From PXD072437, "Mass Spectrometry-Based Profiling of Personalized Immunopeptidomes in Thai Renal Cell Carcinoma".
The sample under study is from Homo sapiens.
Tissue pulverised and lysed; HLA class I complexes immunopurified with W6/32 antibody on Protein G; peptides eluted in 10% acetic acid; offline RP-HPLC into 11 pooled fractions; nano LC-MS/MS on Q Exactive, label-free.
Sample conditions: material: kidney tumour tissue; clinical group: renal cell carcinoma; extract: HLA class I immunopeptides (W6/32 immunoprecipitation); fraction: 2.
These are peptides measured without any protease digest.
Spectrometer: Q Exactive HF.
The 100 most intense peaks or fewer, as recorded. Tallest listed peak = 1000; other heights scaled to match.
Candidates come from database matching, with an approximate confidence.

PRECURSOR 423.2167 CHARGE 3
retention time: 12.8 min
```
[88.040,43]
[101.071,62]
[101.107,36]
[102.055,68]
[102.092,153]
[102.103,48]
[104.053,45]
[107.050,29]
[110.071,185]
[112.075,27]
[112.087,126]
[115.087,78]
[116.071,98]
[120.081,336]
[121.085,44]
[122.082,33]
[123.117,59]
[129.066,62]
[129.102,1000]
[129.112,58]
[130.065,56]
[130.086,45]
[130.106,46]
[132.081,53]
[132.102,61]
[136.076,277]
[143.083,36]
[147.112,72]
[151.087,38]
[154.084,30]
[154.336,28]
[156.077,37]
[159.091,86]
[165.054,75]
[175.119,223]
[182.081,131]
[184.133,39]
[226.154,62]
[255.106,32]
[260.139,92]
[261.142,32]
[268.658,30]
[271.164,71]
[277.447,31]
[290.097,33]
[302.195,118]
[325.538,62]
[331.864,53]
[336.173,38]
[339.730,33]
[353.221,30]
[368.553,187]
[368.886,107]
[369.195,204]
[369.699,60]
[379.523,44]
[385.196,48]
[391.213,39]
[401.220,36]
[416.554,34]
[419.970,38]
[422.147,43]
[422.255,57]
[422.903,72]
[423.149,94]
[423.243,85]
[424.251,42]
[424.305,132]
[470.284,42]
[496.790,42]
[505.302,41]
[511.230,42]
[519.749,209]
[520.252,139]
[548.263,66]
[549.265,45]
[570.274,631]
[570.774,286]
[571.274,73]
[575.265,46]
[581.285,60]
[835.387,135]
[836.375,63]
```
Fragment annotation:
y1 +R: 175.119
y4 +FQM: 581.285
y5++ +R: 369.195
y7++ +WD: 519.749
y8++ +T: 570.274
y6-NH3: 835.387
a1: 101.107
D immonium: 88.040
Q immonium: 101.071
M immonium: 104.053
R-NH3 immonium: 112.087
F immonium: 120.081
R immonium: 129.112
W immonium: 159.091
F immonium M+1: 121.085
y5++ M+1: 369.699
y7++ M+1: 520.252
y8++ M+1: 570.774
y8++ M+2: 571.274
Peptide matches:
  KTWDRFQMR, 99%
Mods: none
Calculated monoisotopic mass: 1266.6292 Da
Error: -0.7 ppm
Bonds covered: 5 of 8
Protein match: Small ribosomal subunit protein uS10 (RPS20, P60866)
Location: 75-83